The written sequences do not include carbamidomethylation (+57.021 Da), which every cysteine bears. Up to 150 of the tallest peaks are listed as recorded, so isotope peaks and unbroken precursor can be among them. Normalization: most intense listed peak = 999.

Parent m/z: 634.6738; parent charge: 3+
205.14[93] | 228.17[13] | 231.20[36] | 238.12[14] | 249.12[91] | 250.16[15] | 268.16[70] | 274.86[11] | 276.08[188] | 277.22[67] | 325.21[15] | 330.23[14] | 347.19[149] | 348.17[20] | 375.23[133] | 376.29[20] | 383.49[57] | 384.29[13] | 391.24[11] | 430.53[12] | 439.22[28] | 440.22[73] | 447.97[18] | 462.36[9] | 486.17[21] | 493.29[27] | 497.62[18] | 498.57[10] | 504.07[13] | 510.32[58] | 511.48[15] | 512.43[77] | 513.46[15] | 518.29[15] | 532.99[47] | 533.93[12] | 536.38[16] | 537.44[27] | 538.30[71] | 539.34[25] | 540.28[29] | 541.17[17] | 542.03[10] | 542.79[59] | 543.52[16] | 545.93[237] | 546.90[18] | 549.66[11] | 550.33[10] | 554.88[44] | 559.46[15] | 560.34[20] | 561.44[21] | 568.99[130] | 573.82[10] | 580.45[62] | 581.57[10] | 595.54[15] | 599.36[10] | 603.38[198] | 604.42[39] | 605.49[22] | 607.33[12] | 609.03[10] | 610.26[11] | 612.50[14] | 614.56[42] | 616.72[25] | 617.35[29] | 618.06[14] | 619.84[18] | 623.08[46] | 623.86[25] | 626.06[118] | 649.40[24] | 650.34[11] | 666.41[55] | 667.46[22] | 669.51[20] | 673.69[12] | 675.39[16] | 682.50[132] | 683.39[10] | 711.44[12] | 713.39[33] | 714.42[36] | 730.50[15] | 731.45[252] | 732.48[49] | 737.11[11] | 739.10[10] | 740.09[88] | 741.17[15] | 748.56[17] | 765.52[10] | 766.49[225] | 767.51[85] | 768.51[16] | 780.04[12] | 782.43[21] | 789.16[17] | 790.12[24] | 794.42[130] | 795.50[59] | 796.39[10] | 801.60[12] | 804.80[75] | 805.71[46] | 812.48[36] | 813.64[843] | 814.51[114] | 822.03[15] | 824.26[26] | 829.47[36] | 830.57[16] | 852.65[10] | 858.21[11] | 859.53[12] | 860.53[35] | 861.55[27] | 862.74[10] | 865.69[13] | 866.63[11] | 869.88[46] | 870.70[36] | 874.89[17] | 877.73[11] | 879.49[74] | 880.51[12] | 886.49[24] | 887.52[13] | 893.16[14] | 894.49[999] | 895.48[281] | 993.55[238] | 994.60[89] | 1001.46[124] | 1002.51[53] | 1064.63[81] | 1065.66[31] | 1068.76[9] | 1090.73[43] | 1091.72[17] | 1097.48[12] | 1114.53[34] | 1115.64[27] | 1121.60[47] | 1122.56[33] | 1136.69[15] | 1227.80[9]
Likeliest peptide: YLFDK[Label:13C(6)15N(2)]HPNLPEGNLTK[Label:13C(6)15N(2)]
Match probability: 99%
Modifications: a heavy SILAC label on K5 and a heavy SILAC label on K16
Calculated monoisotopic mass: 1901.0018 Da
Error: -1.2 ppm
Matched intensity: 33%
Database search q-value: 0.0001
Protein match: Ribonuclease 3 (rnc, A6QGD3)
Residues: 73-88
Observed mass: 1901.000 Da
Annotation:
- a2+, 249.12
- y8++, 440.22
- b8++, 512.43
- y5+, 540.28
- y10++, 545.93
- b9++, 568.99
- y11++, 614.56
- b10++, 617.35
- y6+, 669.51
- y12++, 682.50
- y13++, 740.09
- y7+, 766.49
- b6-H2O+, 794.42
- b6-H2O+ 13C, 795.50
- b6+, 812.48
- y14++, 813.64
- y8+, 879.49
- y8+ 13C, 880.51
- y9+, 993.55
- y9+ 13C, 994.60
- y10+, 1090.73
- y10+ 13C, 1091.72

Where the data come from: Sample source (organism): Staphylococcus aureus subsp. aureus str. Newman. Enzymatic digestion was performed using trypsin. The peptide ions were fragmented by CID. Fragment masses are of low resolution, good to about 0.5 m/z.